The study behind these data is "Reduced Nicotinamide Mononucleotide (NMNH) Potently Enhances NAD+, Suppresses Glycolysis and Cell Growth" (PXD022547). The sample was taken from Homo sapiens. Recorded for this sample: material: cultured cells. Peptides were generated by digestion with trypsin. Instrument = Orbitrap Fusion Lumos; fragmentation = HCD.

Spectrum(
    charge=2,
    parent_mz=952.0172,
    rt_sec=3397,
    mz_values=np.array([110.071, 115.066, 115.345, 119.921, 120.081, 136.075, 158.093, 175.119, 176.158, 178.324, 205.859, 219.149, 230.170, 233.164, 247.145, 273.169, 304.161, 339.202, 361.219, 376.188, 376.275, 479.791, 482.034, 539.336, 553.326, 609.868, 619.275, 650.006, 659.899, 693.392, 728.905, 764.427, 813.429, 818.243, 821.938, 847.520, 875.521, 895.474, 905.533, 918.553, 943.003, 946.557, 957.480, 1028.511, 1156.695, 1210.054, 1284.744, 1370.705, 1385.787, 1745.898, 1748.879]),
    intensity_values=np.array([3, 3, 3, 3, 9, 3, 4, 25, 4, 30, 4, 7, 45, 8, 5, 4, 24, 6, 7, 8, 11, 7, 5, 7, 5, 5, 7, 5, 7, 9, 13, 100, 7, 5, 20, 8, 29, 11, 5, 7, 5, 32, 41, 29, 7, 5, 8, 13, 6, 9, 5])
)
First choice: IFDAAK(+229.16)APIQWEER (99%)
Modifications: a TMT 6/10/11-plex tag on K6
Chemical formula: C85[13C]4H136N21[15N]O24
Matched intensity: 72%
Backbone bonds with an ion: 11 of 13
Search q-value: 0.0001
Neutral mass: 1902.020 Da
Stretches of unproven order: P8-I9, W11-E12
Fragment ions: [(120.081, "Imm-F"), (158.093, "y1-NH3+"), (175.119, "y1+"), (230.170, "whole tag"), (233.164, "a2+"), (304.161, "y2+"), (339.202, "int(PIQ)"), (376.188, "b3+"), (619.275, "y4+"), (693.392, "y9++"), (728.905, "y10++"), (764.427, "y11++"), (813.429, "y12-NH3++"), (821.938, "y12++"), (847.520, "a6+"), (875.521, "b6+"), (895.474, "y13++"), (943.003, "prec-H2O++"), (946.557, "b7+"), (957.480, "y7+"), (1028.511, "y8+"), (1156.695, "b9+"), (1284.744, "b10+"), (1385.787, "y9+")]